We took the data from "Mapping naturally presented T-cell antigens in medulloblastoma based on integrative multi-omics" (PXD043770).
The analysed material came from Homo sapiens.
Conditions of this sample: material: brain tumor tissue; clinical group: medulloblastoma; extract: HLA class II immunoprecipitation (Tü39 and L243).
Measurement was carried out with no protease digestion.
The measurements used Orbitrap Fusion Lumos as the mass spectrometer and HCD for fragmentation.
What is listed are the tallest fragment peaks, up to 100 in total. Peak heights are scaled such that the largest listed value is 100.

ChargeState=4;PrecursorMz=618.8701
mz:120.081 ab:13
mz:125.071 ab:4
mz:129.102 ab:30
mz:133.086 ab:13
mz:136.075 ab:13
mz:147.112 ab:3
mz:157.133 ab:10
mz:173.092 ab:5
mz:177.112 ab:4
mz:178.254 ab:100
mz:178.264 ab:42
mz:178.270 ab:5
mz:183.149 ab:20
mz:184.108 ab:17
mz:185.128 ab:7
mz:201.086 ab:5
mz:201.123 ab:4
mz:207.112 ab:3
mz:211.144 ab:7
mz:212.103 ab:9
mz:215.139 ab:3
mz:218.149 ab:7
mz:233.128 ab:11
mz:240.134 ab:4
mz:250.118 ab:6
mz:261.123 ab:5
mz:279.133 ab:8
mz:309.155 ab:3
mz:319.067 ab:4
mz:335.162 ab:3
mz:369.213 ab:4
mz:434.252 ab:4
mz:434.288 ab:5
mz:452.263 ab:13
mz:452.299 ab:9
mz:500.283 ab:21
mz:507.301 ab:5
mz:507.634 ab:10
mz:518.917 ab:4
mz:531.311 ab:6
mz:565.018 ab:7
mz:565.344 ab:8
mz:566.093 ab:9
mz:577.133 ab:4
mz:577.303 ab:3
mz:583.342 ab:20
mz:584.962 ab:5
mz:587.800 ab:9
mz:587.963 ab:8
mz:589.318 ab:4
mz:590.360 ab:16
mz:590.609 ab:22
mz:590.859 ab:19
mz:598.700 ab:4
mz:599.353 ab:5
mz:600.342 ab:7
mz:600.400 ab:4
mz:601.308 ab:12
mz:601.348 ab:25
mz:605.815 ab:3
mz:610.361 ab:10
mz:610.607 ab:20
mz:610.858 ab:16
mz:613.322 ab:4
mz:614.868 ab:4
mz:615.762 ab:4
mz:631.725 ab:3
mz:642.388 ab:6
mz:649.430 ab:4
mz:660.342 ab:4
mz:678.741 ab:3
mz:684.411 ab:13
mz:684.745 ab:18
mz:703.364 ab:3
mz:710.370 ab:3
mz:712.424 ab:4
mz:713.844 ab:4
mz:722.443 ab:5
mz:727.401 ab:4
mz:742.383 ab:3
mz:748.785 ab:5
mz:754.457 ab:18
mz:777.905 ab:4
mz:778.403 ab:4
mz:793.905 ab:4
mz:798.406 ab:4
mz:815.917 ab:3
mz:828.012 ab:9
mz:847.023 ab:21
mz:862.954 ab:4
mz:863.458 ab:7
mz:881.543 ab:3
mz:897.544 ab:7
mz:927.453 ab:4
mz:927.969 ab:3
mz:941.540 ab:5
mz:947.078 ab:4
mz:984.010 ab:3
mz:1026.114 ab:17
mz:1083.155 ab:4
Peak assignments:
129.102 → y1-H2O
147.112 → y1
184.108 → a2
212.103 → b2
309.155 → b3
500.283 → y4
565.018 → y15(3+)
566.093 → y21(4+)
590.360 → y22(4+)
590.609 → y22(4+)+i
590.859 → y22(4+)+2i
598.700 → y16(3+)
599.353 → y5
631.725 → y17(3+)
642.388 → y11(2+)
684.411 → y19(3+)
684.745 → y19(3+)+i
754.457 → y21(3+)
847.023 → y15(2+)
897.544 → y16(2+)
941.540 → y8
947.078 → y17(2+)
1026.114 → y19(2+)
Suggested sequence: NPPIGTVTPALKLTKTIQVPQQK [almost certain, 99%]
Modifications: none
Chemical formula: C112H194N30O32
Calculated mass: 2471.4475 Da
Error: +1.5 ppm
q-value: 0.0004
Protein match: Polymerase delta-interacting protein 3 (POLDIP3, Q9BY77)
Protein positions: 133-155
Organism: Homo sapiens
Precursor neutral mass: 2471.451 Da
Order taken from the database: G5-T6, P9-K12, L13-K15, T16-Q18, P20-Q22